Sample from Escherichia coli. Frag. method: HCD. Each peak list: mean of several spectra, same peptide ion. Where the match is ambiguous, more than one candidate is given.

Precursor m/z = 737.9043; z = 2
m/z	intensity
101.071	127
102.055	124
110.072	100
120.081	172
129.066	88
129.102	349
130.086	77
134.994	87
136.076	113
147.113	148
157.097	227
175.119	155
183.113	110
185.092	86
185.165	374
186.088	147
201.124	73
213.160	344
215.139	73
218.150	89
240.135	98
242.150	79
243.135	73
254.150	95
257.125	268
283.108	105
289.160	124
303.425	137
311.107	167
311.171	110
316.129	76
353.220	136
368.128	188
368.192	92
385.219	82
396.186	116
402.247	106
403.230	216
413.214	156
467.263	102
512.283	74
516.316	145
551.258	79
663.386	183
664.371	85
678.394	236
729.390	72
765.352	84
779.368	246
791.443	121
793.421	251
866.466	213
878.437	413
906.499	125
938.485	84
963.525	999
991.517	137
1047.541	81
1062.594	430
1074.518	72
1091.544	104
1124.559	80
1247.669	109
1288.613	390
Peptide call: GVAGQVGLDYLINR 0.99
Chemical formula: C65H107N19O20; Theoretical neutral mass: 1473.7940 Da; Bonds covered: 10 of 13; Order taken from the database: G1-V2, G4-Q5, Y10-L11
Peak annotations: y1 at 175.12, y2 at 289.16, y3 at 402.25, y5 at 678.39, y6 at 793.42, y7 at 906.50, y8 at 963.53, y9 at 1062.59, y11 at 1247.67, b2 at 157.10, b5 at 413.21, b6 at 512.28, y3-NH3 at 385.22, b5-NH3 at 396.19, a2 at 129.10, parent-NH3(2+) at 729.39, internal AGQ at 257.13, immonium Q at 101.07, immonium Y at 136.08